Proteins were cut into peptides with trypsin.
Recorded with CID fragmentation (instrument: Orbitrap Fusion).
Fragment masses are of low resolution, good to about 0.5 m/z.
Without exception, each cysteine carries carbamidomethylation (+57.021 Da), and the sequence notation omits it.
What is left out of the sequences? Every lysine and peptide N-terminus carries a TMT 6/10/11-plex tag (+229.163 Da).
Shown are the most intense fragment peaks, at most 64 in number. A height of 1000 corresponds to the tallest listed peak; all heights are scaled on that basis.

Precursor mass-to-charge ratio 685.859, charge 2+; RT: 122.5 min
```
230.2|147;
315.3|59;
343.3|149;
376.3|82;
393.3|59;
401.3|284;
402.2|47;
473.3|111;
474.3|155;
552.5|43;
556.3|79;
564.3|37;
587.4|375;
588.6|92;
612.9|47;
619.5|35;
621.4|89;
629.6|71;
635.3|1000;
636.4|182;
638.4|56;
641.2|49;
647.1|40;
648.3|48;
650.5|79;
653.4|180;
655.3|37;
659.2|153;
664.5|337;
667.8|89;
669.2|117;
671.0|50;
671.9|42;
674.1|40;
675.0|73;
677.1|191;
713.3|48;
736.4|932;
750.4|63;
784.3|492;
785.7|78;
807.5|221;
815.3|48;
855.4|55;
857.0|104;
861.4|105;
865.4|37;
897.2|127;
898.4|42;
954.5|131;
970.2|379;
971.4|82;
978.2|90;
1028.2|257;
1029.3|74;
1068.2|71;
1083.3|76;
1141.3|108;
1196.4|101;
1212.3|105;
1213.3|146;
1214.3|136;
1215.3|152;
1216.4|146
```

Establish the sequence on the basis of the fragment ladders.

The precursor, m/z 685.859 with charge state 2+, has neutral mass 1369.703 Da.

y ladder, starting at 19.018 for water plus a proton, read from the C-terminus:
y? 564.3: +545.3 = residues not identified by this step
y? 635.3: +71.0 = A
y? 750.4: +115.1 = D
Final y -> MH+: 620.3 = residues not identified by this step

The b-ion series, read from the N-terminus, with a start of 1.007 (one proton):
b1 343.3: +342.3 = L/I with the terminal +229.16
b2 474.3: +131.0 = M
b3 621.4: +147.1 = F
b4 736.4: +115.0 = D
b5 807.5: +71.1 = A
b6 954.5: +147.0 = F
Delta (MH+ - H2O - last b): 398.2 = residues not identified by this step

So far the sequence reads LMFDAF<gap 398.2>, with masses in place of the unread parts. Each L may be isoleucine.

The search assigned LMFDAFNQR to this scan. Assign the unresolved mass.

- NQR: calculated 398.203, observed 398.2
Peptide mass: 1369.702 Da (calculated).

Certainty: high, 99%
Peaks accounted for:
  564.3 y4
  635.3 y5
  750.4 y6
  343.3 b1
  474.3 b2
  621.4 b3
  736.4 b4
  807.5 b5
  954.5 b6
  315.3 a1
  677.1 precursor-H2O 2+
  636.4 y5 M+1